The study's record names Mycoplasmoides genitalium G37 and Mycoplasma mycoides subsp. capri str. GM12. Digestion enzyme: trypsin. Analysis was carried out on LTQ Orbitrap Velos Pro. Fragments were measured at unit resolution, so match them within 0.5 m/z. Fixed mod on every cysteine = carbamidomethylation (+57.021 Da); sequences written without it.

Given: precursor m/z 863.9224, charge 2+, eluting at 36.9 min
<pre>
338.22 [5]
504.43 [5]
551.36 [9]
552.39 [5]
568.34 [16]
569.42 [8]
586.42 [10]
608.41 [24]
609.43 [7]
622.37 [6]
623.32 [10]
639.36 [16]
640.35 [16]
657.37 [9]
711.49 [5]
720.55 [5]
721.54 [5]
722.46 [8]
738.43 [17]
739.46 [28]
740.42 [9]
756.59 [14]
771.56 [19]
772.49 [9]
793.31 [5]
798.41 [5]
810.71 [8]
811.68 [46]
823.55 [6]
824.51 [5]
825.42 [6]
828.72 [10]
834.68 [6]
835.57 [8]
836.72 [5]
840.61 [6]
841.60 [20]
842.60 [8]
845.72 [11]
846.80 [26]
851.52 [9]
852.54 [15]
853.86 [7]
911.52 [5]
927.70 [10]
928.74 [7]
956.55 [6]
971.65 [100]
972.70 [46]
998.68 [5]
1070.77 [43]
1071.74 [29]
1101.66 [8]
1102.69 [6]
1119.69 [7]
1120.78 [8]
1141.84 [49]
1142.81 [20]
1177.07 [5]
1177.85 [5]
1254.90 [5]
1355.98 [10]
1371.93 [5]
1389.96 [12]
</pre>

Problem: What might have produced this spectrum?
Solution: EDNNLAVISYGNVYR
Confidence in the match: very strong

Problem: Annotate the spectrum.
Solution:
971.65: y8
1141.84: y10
972.70: y8 M+1
1070.77: y9
1071.74: y9 M+1
739.46: b7-NH3
608.41: y5
841.60: y7-NH3 or a8
1142.81: y10 M+1
771.56: y6
738.43: b7-H2O
568.34: b5-H2O
640.35: b6-NH3
639.36: b6-H2O
852.54: b8-NH3
756.59: b7
1389.96: b13
586.42: b5
772.49: y6 M+1
740.42: b7-NH3 M+1
551.36: y4
851.52: b8-H2O
657.37: b6
1101.66: b10-H2O
609.43: y5 M+1
1119.69: b10
840.61: y7-H2O
956.55: b9
1254.90: y11
338.22: y2
1371.93: b13-H2O

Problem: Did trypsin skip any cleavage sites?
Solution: None were missed.

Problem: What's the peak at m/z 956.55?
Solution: The signal at m/z 956.55 corresponds to b9, namely the first 9 residues (EDNNLAVIS), charge 1+.